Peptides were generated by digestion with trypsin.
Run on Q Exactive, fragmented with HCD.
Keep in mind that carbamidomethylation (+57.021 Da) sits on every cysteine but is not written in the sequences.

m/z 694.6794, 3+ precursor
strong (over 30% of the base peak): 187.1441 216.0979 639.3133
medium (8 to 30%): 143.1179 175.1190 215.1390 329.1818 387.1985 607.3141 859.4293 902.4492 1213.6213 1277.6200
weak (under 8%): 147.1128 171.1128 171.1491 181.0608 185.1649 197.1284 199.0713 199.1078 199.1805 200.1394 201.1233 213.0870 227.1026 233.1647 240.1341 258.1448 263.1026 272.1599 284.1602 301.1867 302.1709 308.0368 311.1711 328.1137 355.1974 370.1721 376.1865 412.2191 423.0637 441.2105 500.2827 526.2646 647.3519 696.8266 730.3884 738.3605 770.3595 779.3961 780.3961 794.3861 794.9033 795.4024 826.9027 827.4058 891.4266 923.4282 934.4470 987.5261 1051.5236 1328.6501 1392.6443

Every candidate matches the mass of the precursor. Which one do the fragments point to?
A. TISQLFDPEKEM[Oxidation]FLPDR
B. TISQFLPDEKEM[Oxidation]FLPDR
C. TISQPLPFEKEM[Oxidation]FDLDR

A - TISQLFDPEKEM[Oxidation]FLPDR. Match counts for b and y ions: 17 for A, 15 for B and 5 for C.

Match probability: 99%
Peaks accounted for:
| m/z | ion |
|---|---|
| 187.14 | a2 |
| 216.10 | internal SQ |
| 639.31 | y10++ |
| 215.14 | b2 |
| 387.20 | y3 |
| 175.12 | y1 |
| 1213.62 | y10-CH4SO |
| 329.18 | internal ISQ |
| 607.31 | y10-CH4SO++ |
| 1277.62 | y10 |
| 902.45 | y15-CH4SO++ |
| 859.43 | y7-CH4SO |
| 500.28 | y4 |
| 934.45 | y15++ |
| 227.10 | internal PE |
| 647.35 | y5 |
| 730.39 | y6-CH4SO |
| 355.20 | internal PEK |
| 827.41 | y13++ iso1 |
| 923.43 | y7 |
| 770.36 | y12++ |
| 826.90 | y13++ |
| 526.26 | y8++ |
| 795.40 | y13-CH4SO++ iso1 |
| 794.39 | y6 |
| 240.13 | internal EK-H2O |
| 199.11 | internal PE-CO |
| 696.83 | y11++ |
| 987.53 | y8-CH4SO |
| 213.09 | internal DP |
| 412.22 | b4-H2O |
| 794.90 | y13-CH4SO++ |
| 370.17 | y3-NH3 |
| 201.12 | internal IS |
| 738.36 | y12-CH4SO++ |
| 1051.52 | y8 |
| 263.10 | internal FD |
| 284.16 | b3-H2O |
| 1328.65 | y11-CH4SO |
| 197.13 | b2-H2O |
| 258.14 | internal EK |
| 302.17 | b3 |
| 311.17 | internal ISQ-H2O |
| 376.19 | internal LFD |
| 1392.64 | y11 |